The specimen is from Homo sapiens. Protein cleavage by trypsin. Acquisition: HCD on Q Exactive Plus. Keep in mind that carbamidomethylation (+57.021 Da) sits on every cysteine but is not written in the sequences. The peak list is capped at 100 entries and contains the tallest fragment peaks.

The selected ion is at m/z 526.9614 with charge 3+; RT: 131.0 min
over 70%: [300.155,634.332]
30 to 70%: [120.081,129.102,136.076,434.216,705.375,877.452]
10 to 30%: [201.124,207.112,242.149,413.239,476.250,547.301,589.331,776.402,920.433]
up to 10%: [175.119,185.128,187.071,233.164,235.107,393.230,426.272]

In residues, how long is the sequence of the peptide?
The peptide has 14 residues.

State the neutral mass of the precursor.
Neutral mass = 3 × (m/z − 1.00728) = 1577.862 Da.

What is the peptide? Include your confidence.
YAIQLITAASLVCR (99%)

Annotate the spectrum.
175.119 y1
434.216 y3
547.301 y4
634.332 y5
705.375 y6
776.402 y7
877.452 y8
235.107 b2
476.250 b4
589.331 b5
207.112 a2
185.128 internal AI
201.124 internal SL
242.149 internal IQ
426.272 internal AIQL
136.076 imm(Y)

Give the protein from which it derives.
RuvB-like 2 (RUVBL2, Q9Y230), residues 401 to 414.

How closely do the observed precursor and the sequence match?
The calculated value is m/z 526.9606, and the resulting error is +1.5 ppm.

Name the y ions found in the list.
y1, y3, y4, y5, y6, y7 and y8.